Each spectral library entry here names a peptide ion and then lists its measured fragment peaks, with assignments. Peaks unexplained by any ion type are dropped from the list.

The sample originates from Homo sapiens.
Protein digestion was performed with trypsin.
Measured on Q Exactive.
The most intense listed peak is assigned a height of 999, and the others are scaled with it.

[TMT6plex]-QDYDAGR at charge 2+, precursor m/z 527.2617
112.087|153 "imm R-NH3"
136.075|294 "imm Y"
158.092|417 "y1-NH3+"
175.119|610 "y1+"
215.113|170 "y2-NH3+"
230.170|523 "whole tag"
232.140|61 "y2+"
251.102|79 "int(DY-CO)"
279.097|89 "int(DY)"
286.150|122 "y3-NH3+"
303.177|999 "y3+"
330.233|115 "a1+"
358.228|180 "b1+"
394.123|91 "int(DYD)"
418.202|58 "y4+"
473.255|549 "b2+"
581.266|308 "y5+"
608.323|52 "a3+"
636.318|133 "b3+"
696.293|76 "y6+"
751.344|641 "b4+"
Estimated confidence: 98%